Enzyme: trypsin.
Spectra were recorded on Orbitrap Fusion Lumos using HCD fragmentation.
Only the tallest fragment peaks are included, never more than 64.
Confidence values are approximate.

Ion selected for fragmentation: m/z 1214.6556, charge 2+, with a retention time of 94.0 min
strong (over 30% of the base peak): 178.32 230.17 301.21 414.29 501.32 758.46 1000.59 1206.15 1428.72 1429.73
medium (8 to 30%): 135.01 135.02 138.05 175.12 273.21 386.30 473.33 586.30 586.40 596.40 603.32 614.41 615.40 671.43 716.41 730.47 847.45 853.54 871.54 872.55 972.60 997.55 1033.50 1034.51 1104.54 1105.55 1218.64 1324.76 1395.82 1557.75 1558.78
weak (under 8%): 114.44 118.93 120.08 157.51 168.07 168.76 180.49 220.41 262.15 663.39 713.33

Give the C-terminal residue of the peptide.
Arginine [R].

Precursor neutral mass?
2427.297 Da, found by subtracting 1.00728 from the m/z and multiplying the difference by 2.

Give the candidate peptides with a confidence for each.
(+229.16)-ALSLGSLEPNLAGEMINQVSR (99%)

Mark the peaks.
175.12 → y1
230.17 → intact tag
262.15 → y2
273.21 → a1
301.21 → b1
386.30 → a2
414.29 → b2
473.33 → a3
501.32 → b3
586.30 → y5-NH3
596.40 → b4-H2O
603.32 → y5
614.41 → b4
671.43 → b5
716.41 → y6
730.47 → a6
758.46 → b6
847.45 → y7
853.54 → b7-H2O
871.54 → b7
1000.59 → b8
1033.50 → y9
1034.51 → y9 iso1
1104.54 → y10
1105.55 → y10 iso1
1206.15 → p-NH3^2+
1324.76 → b11
1395.82 → b12
1428.72 → y13
1429.73 → y13 iso1
1557.75 → y14

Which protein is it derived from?
Adhesion G-protein coupled receptor G2 (ADGRG2, Q8IZP9), residues 387 to 407.

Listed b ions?
b1, b2, b3, b4, b5, b6, b7, b8, b11 and b12.

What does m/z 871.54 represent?
The peak at m/z 871.54 is assigned to b7, which represents the first 7 residues (ALSLGSL), charge 1+.

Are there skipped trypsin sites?
No site was missed.